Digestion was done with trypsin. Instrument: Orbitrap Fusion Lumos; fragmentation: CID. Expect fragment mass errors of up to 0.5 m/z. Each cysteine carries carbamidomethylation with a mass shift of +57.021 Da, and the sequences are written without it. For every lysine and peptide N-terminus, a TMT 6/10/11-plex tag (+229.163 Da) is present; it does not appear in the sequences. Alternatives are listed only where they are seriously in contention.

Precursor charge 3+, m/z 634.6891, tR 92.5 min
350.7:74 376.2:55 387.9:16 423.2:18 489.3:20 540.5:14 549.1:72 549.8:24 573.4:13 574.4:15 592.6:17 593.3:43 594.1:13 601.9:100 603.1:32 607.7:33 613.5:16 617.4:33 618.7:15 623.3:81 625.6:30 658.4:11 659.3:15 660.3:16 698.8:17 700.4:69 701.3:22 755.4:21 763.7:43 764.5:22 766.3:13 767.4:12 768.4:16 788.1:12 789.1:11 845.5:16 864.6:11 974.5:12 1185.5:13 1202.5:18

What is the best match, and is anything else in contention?
VLNM(+15.99)AAENNPNIK
Chance of being right: 0.99

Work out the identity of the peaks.
601.9: b9++, 350.7: y4++, 700.4: y4+, 376.2: y1+, 763.7: b12++, 701.3: y4+ iso1, 489.3: y2+, 1202.5: b9+, 423.2: b6++, 387.9: b5++, 845.5: b6+, 1185.5: b9-NH3+, 974.5: b7+

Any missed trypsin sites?
None were missed.

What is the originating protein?
Neurexin-3 (Nrxn3, Q6P9K9), residues 1273 to 1285 (other genes whose proteins hold it: 1).

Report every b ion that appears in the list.
b5, b6, b7, b9 and b12.